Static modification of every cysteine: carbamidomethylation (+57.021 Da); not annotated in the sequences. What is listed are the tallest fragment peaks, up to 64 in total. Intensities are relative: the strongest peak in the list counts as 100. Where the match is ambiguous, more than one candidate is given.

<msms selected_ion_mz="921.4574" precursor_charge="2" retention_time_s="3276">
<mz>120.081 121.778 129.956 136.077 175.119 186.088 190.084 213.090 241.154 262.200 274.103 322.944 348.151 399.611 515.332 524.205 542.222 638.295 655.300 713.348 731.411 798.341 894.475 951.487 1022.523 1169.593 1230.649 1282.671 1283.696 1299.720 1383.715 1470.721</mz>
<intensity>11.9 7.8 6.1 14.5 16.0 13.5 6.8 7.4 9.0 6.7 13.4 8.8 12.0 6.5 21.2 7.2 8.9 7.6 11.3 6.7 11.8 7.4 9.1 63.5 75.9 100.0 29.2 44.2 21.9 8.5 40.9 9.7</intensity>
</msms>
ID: SADGQTLFAGYTDNLIR [firm, 99%]
Mods: none | Chemical formula: C80H124N22O28 | Precursor error: +2.6 ppm | Backbone bonds with an ion: 10 of 16 | Peptide ends: one end was not made by the enzyme | Stretches of unproven order: S1-D3, G4-Q5, T12-D13, N14-I16
Assigned peaks:
  175.119 y1
  515.332 y4
  731.411 y6
  894.475 y7
  951.487 y8
  1022.523 y9
  1169.593 y10
  1282.671 y11
  1383.715 y12
  274.103 b3
  542.222 b6-18
  655.300 b7-18
  186.088 internal-GQ
  120.081 imm F
  136.077 imm Y

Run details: Recorded for this sample: organism: Turritopsis sp; material: early stolon; treatment: mechanical injury. Enzymatic digestion was performed using trypsin. The instrument in this experiment was LTQ Orbitrap; ions were fragmented by HCD.